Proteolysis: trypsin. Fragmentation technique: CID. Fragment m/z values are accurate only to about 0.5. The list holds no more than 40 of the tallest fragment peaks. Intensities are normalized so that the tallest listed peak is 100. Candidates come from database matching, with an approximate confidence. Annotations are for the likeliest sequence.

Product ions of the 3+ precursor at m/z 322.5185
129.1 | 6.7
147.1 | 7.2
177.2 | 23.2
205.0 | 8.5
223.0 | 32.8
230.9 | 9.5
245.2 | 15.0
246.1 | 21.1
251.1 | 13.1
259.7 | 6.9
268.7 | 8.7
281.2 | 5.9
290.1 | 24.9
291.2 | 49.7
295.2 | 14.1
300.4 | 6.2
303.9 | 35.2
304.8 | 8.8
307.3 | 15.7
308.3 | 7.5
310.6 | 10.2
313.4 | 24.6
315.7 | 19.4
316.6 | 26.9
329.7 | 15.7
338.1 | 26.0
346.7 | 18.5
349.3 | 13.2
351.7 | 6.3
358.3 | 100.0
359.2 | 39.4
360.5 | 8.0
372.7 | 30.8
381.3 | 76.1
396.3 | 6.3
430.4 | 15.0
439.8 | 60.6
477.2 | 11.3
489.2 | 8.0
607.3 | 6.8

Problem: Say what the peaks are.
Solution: 147.1 y(1); 246.1 y(2); 430.4 y(4); 358.3 y(6)(2+); 439.8 y(7)(2+); 251.1 b(2); 268.7 b(4)(2+); 607.3 b(5); 303.9 b(5)(2+); 129.1 y(1)-H2O; 259.7 b(4)-H2O(2+); 295.2 b(5)-H2O(2+); 351.7 b(6)-H2O(2+); 223.0 a(2); 316.6 precursor-H2O(3+)

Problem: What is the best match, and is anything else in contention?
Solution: SYREALVK, 99%

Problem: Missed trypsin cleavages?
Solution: 1, after R3.

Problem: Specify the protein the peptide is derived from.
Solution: Histidine--tRNA ligase (hisS, O32039), residues 175 to 182.

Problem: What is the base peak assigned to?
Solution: The ion y(6)(2+) gives the peak at m/z 358.3; it corresponds to the last 6 residues (REALVK), charge 2+.